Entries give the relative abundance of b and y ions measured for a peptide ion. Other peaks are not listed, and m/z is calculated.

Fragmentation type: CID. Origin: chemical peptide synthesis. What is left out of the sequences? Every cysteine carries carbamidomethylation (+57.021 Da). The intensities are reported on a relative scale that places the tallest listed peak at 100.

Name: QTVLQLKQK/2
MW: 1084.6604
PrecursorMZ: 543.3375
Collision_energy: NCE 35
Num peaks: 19
230.114 30 b2
275.171 46 y2
329.182 19 b3
379.250 24 y6^2
403.266 50 y3
406.255 4 b7^2
428.784 26 y7^2
442.266 17 b4
470.285 29 b8^2
479.308 31 y8^2
516.350 86 y4
570.325 12 b5
644.409 71 y5
683.409 21 b6
757.493 100 y6
811.504 19 b7
856.561 85 y7
939.562 40 b8
957.609 12 y8

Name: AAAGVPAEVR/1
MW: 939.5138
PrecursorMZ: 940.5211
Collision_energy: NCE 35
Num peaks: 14
271.140 1 b4
274.187 59 y2
370.208 9 b5
403.230 2 y3
467.261 5 b6
474.267 2 y4
538.298 6 b7
571.320 100 y5
667.341 31 b8
670.388 17 y6
727.410 41 y7
766.409 17 b9
798.447 43 y8
869.484 11 y9

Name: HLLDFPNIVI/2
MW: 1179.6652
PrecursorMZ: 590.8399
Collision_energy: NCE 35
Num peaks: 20
231.170 5 y2
251.150 1 b2
313.668 1 b5^2
344.254 1 y3
362.195 1 b6^2
364.234 1 b3
419.216 1 b7^2
458.297 1 y4
475.758 21 b8^2
479.261 1 b4
525.293 100 b9^2
555.350 3 y5
626.330 3 b5
702.419 1 y6
723.382 1 b6
817.445 1 y7
837.425 1 b7
950.509 17 b8
1043.614 1 y9
1049.578 2 b9

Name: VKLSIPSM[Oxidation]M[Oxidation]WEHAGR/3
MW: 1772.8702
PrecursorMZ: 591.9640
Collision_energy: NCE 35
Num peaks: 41
171.131 1 b3^2
175.119 1 y1
220.622 1 y4^2
228.171 8 b2
232.140 1 y2
271.189 1 b5^2
285.143 1 y5^2
303.178 2 y3
319.715 1 b6^2
341.255 4 b3
363.231 1 b7^2
378.183 1 y6^2
428.287 2 b4
436.749 1 b8^2
440.236 4 y4
451.701 1 y7^2
510.267 1 b9^2
541.371 13 b5
568.734 2 y9^2
569.279 5 y5
603.307 1 b10^2
617.261 73 y10^2
638.424 1 b6
667.828 1 b11^2
673.803 11 y11^2
717.319 18 y12^2
725.456 1 b7
736.357 1 b12^2
755.358 2 y6
771.876 1 b13^2
773.861 100 y13^2
800.387 1 b14^2
837.908 2 y14^2
872.491 1 b8
902.394 1 y7
1019.526 1 b9
1049.429 1 y8
1136.461 1 y9
1205.606 1 b10
1233.514 2 y10
1334.648 1 b11

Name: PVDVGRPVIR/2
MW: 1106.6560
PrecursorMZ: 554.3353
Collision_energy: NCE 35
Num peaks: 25
175.119 7 y1
197.128 3 b2
288.203 2 y2
312.155 6 b3
320.716 1 y5^2
349.227 1 y6^2
361.203 1 b7^2
387.271 1 y3
398.761 100 y7^2
410.737 1 b8^2
411.224 3 b4
456.275 6 y8^2
467.279 2 b9^2
468.245 4 b5
484.324 14 y4
505.809 3 y9^2
624.346 7 b6
640.425 1 y5
697.447 2 y6
721.399 1 b7
796.515 1 y7
820.468 2 b8
911.542 2 y8
933.552 16 b9
1010.611 1 y9

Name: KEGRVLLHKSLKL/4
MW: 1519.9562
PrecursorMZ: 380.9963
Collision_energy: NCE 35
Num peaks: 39
132.102 3 y1
187.144 1 y3^2
228.478 1 b6^3
230.660 1 y4^2
236.137 1 b4^2
242.494 2 y6^3
258.145 1 b2
260.197 3 y2
266.173 1 b7^3
280.188 1 y7^3
294.708 24 y5^2
311.859 2 b8^3
315.166 1 b3
317.883 1 y8^3
342.214 1 b6^2
350.906 1 y9^3
354.557 20 b9^3
363.237 2 y6^2
398.756 2 b7^2
402.940 3 y10^3
419.779 1 y7^2
421.263 4 b11^3
421.947 15 y11^3
460.313 24 y4
463.961 66 b12^3
464.961 100 y12^3
467.285 26 b8^2
476.321 1 y8^2
525.855 1 y9^2
531.333 1 b9^2
570.336 1 b5
574.849 1 b10^2
588.408 4 y5
631.391 8 b11^2
632.417 2 y11^2
725.467 1 y6
796.504 1 b7
838.551 1 y7
933.563 1 b8

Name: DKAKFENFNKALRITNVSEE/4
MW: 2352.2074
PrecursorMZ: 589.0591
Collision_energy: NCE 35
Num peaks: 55
197.448 1 b5^3
222.134 1 b4^2
240.462 1 b6^3
244.129 1 b2
277.103 10 y2
315.166 1 b3
327.499 1 b8^3
360.190 1 b6^2
364.135 9 y3
365.514 2 b9^3
408.212 1 b10^3
417.211 1 b7^2
420.570 1 y11^3
443.261 1 b4
463.203 2 y4
469.586 1 b12^3
474.243 1 y8^2
490.745 1 b8^2
507.607 1 y13^3
521.619 2 b13^3
545.621 10 y14^3
559.314 4 b14^3
566.304 2 y10^2
588.636 1 y15^3
590.330 1 b5
592.997 1 b15^3
611.814 3 b10^2
630.351 1 y11^2
647.333 2 b11^2
678.294 5 y6
680.357 2 y17^3
687.373 100 y12^2
703.875 7 b12^2
704.036 7 y18^3
719.372 1 b6
746.734 1 y19^3
781.926 2 b13^2
791.378 2 y7
817.928 1 y14^2
833.415 1 b7
838.468 1 b14^2
882.450 2 y15^2
888.991 2 b15^2
946.013 6 b16^2
947.479 3 y8
955.984 1 y16^2
980.484 1 b8
995.547 6 b17^2
1020.031 1 y17^2
1039.063 3 b18^2
1060.563 1 y9
1094.526 1 b9
1131.600 1 y10
1222.621 1 b10
1293.659 1 b11